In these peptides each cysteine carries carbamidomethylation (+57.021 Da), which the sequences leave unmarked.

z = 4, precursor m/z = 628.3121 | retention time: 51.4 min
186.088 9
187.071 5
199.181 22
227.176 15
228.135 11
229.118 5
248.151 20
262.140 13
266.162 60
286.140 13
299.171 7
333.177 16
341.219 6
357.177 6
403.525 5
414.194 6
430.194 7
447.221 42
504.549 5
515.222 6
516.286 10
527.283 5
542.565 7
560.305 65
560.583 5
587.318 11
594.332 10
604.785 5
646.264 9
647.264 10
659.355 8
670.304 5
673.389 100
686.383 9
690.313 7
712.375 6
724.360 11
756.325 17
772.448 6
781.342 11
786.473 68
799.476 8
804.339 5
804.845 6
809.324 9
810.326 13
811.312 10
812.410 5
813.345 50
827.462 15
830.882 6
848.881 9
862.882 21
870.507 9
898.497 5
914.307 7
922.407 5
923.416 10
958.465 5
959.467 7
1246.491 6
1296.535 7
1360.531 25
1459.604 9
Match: HKPTFTPHM[Oxidation]DMGDNVIIINADK
Assignment confidence: 0.70
Alternative assignments: HKPTYTPHMDMGDNVIIINADK (0.15); HKPTFTPHMDM[Oxidation]GDNVIIINADK (0.15)
Source protein: Large ribosomal subunit protein uL13 (rplM, A1B6A9); Protein positions: 40-61; Taxon: Paracoccus denitrificans; Precursor neutral mass: 2509.219 Da
Explained peaks (top candidate): 262.140 [y2]; 333.177 [y3]; 447.221 [y4]; 560.305 [y5]; 673.389 [y6]; 786.473 [y7]; 266.162 [b2]; 712.375 [b6]; 604.785 [b10(2+)]; 403.525 [b10(3+)]; 670.304 [b11(2+)]; 756.325 [b13(2+)]; 504.549 [b13(3+)]; 813.345 [b14(2+)]; 542.565 [b14(3+)]; 862.882 [b15(2+)]; 430.194 [y4-NH3]; 248.151 [b2-H2O]; 804.339 [b14-H2O(2+)]; 186.088 [internal NA]; 187.071 [internal AD]; 199.181 [internal II-CO]; 227.176 [internal II]; 228.135 [internal IN]; 299.171 [internal INA]; 341.219 [internal IIN]; 804.845 [b14-H2O(2+)+i]
Probably co-isolated: RNEDMYLFSPHDVEK (3+), giving 515.222 [b4]; 646.264 [b5]; 724.360 [y6]; 809.324 [b6]; 922.407 [b7]; 958.465 [y8]

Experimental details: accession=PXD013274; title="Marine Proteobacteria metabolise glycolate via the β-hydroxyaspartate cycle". Organism: Paracoccus denitrificans PD1222. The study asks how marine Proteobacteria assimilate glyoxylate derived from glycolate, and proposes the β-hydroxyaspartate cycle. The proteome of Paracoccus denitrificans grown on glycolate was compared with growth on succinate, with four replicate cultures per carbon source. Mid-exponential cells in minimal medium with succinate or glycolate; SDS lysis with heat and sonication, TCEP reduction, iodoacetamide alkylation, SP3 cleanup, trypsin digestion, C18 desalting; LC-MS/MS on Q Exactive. Conditions of this sample: strain: PD1222; material: cells; time: mid-exponential phase; extract: SDS lysate, tryptic peptides (SP3). Digest: trypsin. Spectrometer: Q Exactive.